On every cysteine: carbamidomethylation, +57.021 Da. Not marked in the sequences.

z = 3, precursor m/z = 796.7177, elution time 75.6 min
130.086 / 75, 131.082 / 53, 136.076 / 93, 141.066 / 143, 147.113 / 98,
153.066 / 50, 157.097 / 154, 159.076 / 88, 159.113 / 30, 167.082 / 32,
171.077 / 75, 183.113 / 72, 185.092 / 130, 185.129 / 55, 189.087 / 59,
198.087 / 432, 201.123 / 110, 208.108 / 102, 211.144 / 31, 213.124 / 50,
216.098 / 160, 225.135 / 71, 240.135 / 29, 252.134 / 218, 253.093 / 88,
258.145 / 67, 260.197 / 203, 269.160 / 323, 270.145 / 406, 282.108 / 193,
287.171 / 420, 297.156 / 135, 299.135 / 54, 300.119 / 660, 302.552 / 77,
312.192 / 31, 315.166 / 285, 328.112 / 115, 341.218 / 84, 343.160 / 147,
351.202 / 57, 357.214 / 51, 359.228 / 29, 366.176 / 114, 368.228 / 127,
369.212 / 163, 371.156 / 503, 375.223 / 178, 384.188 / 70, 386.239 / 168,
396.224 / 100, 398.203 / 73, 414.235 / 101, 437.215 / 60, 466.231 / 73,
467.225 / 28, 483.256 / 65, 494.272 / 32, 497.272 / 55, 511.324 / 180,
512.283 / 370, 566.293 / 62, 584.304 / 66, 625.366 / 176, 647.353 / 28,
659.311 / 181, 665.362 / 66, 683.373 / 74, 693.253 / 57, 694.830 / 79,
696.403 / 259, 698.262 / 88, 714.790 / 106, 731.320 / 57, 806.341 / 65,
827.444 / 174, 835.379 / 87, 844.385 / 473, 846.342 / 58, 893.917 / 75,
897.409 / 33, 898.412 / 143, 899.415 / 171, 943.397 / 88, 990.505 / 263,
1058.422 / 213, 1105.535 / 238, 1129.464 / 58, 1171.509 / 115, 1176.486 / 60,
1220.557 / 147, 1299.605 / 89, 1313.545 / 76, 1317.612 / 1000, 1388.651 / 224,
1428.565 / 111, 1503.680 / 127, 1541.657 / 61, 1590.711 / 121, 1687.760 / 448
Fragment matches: 130.086 y1-NH3, 131.082 a2, 136.076 Imm-Y, 141.066 b2-H2O, 147.113 y1, 157.097 GV internal, 159.076 b2, 167.082 PS-H2O internal, 171.077 TS-H2O internal, 183.113 VT-H2O internal, 185.092 PS internal, 185.129 AL internal, 189.087 TS internal, 198.087 b3-H2O, 201.123 VT internal, 216.098 b3, 240.135 TGV-H2O internal, 253.093 HD internal, 258.145 TGV internal, 260.197 y2, 282.108 PSD-H2O internal, 287.171 a4, 297.156 b4-H2O, 300.119 PSD internal, 315.166 b4, 328.112 PDD internal, 357.214 y3-H2O, 366.176 LHD internal, 371.156 PSDA internal, 375.223 y3, 386.239 a5, 396.224 b5-H2O, 414.235 b5, 437.215 ALHD internal, 494.272 y4-H2O, 497.272 b6-H2O, 512.283 y4, 584.304 b7-H2O, 625.366 y5, 659.311 y11++, 683.373 b8-H2O, 693.253 PDDYMA internal, 694.830 y12++, 696.403 y6, 827.444 y7, 835.379 y15-H2O++, 844.385 y15++, 893.917 y16++, 990.505 y8, 1105.535 y9, 1220.557 y10, 1299.605 y11-H2O, 1317.612 y11, 1388.651 y12, 1503.680 y13, 1590.711 y14, 1687.760 y15
Likeliest peptide: GTGVVTSVPSDAPDDYMALHDLK
Assignment confidence: 0.99
Lower-ranked matches: none in contention
Formula: C103H162N26O37S
Monoisotopic mass: 2387.1315 Da
Error: -0.1 ppm
Intensity explained: 71%
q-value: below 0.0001
Protein: leucine--tRNA ligase (KK1_013476, A0A151TJE3)
Position in protein: 296-318
Order taken from the database: G1-T2, T6-S7

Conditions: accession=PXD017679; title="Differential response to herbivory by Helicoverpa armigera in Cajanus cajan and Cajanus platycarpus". The biological material was derived from Cajanus cajan. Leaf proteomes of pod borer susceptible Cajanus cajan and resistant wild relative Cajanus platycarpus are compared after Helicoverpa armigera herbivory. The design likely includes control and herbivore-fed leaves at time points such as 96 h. Sample conditions: material: leaf. The proteins underwent trypsin digestion. Note that the instrument was Q Exactive HF.